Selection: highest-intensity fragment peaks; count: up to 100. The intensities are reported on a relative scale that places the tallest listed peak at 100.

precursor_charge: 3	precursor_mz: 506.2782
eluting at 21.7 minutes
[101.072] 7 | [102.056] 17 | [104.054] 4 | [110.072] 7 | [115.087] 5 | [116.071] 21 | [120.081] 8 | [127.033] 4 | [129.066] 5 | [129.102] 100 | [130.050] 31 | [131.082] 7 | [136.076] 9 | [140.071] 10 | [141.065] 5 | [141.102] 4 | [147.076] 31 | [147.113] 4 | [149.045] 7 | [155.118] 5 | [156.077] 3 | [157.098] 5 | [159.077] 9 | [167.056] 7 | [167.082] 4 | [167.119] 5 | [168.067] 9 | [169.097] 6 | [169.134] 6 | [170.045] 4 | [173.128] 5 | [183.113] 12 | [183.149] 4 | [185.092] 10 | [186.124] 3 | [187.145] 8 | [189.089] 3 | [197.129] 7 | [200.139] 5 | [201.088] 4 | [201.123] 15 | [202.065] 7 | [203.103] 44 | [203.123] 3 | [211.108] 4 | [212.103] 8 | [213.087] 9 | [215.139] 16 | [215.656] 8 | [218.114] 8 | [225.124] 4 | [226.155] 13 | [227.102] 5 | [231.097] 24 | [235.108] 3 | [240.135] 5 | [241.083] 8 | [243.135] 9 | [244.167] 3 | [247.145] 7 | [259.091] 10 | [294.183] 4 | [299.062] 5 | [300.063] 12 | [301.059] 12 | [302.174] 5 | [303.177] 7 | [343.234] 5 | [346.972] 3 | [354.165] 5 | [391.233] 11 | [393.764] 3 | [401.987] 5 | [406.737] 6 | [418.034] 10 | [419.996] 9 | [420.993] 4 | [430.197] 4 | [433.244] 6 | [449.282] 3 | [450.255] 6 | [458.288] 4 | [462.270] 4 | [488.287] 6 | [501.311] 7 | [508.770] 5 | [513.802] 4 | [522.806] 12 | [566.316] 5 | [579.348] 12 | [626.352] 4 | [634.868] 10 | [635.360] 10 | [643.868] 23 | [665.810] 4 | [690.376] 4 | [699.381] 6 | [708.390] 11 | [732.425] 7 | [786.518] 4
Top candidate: TEELEEAKKKLAQ
Est. probability: 99%
PTMs: none
Formula: C65H113N17O24
Theoretical neutral mass: 1515.8144 Da
Error: -1.1 ppm
Matched intensity: 32%
Backbone bonds with an ion: 8 of 12
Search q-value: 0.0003
Stretches of unproven order: A7-L11
Annotated peaks: {"101.07": "imm Q", "102.06": "imm E", "129.07": "y1-H2O", "130.05": "y1-NH3", "147.08": "y1", "201.09": "y2-NH3", "203.10": "a2", "213.09": "b2-H2O", "218.11": "y2", "231.10": "b2", "393.76": "y7^2+", "449.28": "y8-H2O^2+", "458.29": "y8^2+", "513.80": "y9-H2O^2+", "522.81": "y9^2+", "579.35": "y10^2+", "634.87": "y11-H2O^2+", "635.36": "y11-NH3^2+", "643.87": "y11^2+", "699.38": "y12-H2O^2+", "708.39": "y12^2+", "786.52": "y7"}

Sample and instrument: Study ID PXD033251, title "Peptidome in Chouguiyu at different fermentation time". Taxonomy: Siniperca chuatsi. Sample conditions: material: fermented fish (Chouguiyu); treatment: spontaneous fermentation; time: 8 days fermentation; extract: peptide extract (0.01 M HCl, ethanol deproteinised). The peptides were not produced by a protease digestion step. For these measurements the instrument was Q Exactive HF and fragmentation was done by HCD.